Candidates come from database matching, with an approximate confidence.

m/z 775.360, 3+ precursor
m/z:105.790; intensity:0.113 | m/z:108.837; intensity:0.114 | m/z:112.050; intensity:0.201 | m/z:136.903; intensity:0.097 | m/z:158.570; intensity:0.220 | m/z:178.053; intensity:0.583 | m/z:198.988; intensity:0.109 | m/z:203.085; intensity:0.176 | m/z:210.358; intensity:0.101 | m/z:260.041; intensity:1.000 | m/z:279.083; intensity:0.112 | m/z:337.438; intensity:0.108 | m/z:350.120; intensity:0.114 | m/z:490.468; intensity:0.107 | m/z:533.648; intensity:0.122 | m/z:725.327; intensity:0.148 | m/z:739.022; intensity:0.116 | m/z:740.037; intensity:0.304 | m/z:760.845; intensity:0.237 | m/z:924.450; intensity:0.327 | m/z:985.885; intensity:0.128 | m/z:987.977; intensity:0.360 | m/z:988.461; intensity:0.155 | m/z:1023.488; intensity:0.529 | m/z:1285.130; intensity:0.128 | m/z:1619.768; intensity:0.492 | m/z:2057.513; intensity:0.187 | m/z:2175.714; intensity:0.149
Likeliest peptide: M(+15.99)MAQNIVAWRDENGQFQNR (confidence 55%); alternatively MM(+15.99)AQNIVAWRDENGQFQNR (confidence 35%)
The site of the modification is ambiguous.
From protein: Protein YhgF (yhgF, P46837) | Taxon: Escherichia coli
Peak identities for the leading candidate:
  1023.488 y17++
  1619.768 y13
  987.977 y16++
  760.845 y12++
  725.327 y11++
  350.120 b3
  279.083 b2

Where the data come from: In terms of species, the sample is from Escherichia coli. Conditions of this sample: strain: chi1488 (minicell-producing); material: minicells (cell poles); extract: anti-GFP pull-down of MS2-GFP-bound RNA, on-bead tryptic digest. Proteins were subjected to digestion with trypsin. The instrument in this experiment was Q Exactive Plus. Processing: isotope clusters collapsed and converted to charge 1; other peaks left as measured.